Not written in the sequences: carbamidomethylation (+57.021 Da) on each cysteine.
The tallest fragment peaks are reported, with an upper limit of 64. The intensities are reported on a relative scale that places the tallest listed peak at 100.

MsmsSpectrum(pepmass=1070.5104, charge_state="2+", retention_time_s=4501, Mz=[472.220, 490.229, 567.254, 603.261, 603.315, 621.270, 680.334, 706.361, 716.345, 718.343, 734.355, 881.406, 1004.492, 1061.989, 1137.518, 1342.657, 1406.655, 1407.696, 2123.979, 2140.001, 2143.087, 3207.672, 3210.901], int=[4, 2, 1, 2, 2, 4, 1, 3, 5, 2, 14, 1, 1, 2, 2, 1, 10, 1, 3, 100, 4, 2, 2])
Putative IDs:
1. MGTSIMLPTAGGDLDISSAM(ox)R - 0.90
PTMs: oxidation on M20 | Theoretical neutral mass: 2139.0010 Da | Mass error: +2.4 ppm | Intensity explained: 89% | Protein: Lipocalin (LIPO, B5XGC5) | Measured neutral mass: 2139.006 Da
Peak annotations:
472.220,b5-H2O
490.229,b5
567.254,y5
603.261,b6-H2O
621.270,b6
680.334,y6
706.361,a7
716.345,b7-H2O
734.355,b7
1061.989,precursor-NH3++
1137.518,y11
1342.657,y14-CH4SO
1406.655,y14
2140.001,precursor

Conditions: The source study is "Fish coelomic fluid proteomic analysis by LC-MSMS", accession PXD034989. The peptides result from digestion with trypsin. MS/MS acquired on timsTOF Pro.